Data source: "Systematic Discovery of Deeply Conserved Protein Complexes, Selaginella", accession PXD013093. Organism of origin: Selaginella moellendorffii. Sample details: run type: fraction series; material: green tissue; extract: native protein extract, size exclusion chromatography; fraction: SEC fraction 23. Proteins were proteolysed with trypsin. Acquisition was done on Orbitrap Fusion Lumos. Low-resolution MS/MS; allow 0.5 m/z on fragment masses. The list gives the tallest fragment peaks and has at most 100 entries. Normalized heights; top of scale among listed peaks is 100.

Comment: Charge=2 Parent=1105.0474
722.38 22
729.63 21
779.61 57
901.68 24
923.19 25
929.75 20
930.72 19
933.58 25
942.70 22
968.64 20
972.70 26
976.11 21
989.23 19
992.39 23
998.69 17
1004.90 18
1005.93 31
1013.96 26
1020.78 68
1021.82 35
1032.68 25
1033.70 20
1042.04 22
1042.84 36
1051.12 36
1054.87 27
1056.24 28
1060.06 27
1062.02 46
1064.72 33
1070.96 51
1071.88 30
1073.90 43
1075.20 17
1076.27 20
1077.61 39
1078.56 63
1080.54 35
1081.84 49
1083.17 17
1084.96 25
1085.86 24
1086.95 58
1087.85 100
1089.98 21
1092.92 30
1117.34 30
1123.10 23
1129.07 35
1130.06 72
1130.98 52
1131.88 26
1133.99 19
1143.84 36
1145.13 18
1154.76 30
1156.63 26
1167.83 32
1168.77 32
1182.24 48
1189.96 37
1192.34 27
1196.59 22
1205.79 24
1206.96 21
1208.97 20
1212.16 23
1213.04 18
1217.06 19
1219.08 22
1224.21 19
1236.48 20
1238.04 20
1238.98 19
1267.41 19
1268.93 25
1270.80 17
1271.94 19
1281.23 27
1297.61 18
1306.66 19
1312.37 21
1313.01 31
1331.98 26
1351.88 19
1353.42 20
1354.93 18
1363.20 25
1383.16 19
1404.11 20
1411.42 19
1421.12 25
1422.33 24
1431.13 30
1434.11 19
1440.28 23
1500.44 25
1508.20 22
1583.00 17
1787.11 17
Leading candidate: DFVENAIEYGVATALAAANNR (prob. 90%)
Formula: C96H149N27O33
Share of listed intensity explained: 2%
Source protein: phosphomevalonate kinase (SELMODRAFT_117606, D8SI26)
Measured neutral mass: 2208.080 Da
Stretches of unproven order: D1-V11, T13-R21
Peak labels: y(10) = 972.70; y(9) = 901.68